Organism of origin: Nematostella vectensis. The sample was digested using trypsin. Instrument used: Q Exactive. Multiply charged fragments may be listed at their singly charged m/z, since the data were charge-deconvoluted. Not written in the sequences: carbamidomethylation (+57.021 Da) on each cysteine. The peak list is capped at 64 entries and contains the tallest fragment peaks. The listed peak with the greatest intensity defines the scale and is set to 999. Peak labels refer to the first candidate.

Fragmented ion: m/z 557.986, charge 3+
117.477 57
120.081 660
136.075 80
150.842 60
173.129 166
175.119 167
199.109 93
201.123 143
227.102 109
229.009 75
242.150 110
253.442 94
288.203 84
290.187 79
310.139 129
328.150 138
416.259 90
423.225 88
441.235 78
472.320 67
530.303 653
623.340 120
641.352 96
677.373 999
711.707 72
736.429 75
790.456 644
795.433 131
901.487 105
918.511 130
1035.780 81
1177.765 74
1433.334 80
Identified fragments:
| m/z | ion |
|---|---|
| 120.081 | imm(F) |
| 173.129 | a2 |
| 175.119 | y1 |
| 199.109 | internal-PE-CO |
| 201.123 | b2 |
| 227.102 | internal-PE |
| 242.150 | internal-LQ |
| 288.203 | y2 |
| 310.139 | internal-PET-H2O |
| 328.150 | internal-PET |
| 416.259 | y3 |
| 441.235 | internal-PETI |
| 530.303 | y4 |
| 623.340 | b6-H2O |
| 641.352 | b6 |
| 677.373 | y5 |
| 790.456 | y6 |
| 901.487 | y7-NH3 |
| 918.511 | y7 |
What it could be:
1) LSPETILQLFNQLR (confidence 0.99)
PTMs: none; Calculated mass: 1670.9356 Da; Explained intensity: 81%; Bonds covered: 9 of 13; Source protein: Prefoldin subunit 2 (NEMVEDRAFT_v1g148111, A7T6Q6); Position in protein: 16-29; Protein's organism: Nematostella vectensis; Neutral mass: 1670.936 Da